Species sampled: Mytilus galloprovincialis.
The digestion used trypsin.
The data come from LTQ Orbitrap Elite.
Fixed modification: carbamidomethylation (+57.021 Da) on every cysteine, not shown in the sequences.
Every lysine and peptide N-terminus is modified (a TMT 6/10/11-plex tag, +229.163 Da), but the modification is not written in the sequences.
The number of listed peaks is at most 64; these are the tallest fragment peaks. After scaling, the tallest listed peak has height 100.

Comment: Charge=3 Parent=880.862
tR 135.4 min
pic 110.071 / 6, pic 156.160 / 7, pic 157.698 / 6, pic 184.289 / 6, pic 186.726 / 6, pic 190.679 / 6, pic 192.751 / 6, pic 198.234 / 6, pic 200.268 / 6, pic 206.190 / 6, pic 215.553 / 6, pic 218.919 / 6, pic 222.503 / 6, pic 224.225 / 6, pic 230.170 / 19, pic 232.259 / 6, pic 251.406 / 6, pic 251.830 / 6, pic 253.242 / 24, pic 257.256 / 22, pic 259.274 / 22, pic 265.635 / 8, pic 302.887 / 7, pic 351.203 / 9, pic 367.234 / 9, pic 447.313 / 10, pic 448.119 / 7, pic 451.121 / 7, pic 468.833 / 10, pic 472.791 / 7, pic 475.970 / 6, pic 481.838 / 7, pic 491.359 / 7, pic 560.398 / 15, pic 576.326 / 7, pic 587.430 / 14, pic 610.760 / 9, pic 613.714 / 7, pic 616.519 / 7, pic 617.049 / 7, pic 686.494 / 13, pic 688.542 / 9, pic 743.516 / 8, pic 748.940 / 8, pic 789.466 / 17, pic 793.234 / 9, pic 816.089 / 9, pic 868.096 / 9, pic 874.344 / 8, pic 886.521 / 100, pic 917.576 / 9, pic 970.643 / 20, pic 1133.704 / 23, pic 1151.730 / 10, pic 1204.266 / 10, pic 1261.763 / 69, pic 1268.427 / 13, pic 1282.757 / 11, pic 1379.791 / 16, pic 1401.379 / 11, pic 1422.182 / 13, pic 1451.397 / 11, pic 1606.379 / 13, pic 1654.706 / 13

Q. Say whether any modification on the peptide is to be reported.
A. No, there is none to report.

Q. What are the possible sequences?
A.
#1 KVGINYQPPTVVPGGDLAK, probability 99%

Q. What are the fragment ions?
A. 886.52 y7, 1261.76 b7, 1133.70 b6, 970.64 b5, 230.17 intact tag, 789.47 y6, 1379.79 y12, 560.40 y3, 587.43 b1, 686.49 b2, 1282.76 y11, 447.31 y2, 743.52 b3

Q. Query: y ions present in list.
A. y2, y3, y6, y7, y11 and y12.

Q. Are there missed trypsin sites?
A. The number of missed sites is 1: after K1.

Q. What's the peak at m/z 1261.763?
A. m/z 1261.763 is labelled b7, which refers to the first 7 residues (KVGINYQ), charge 1+.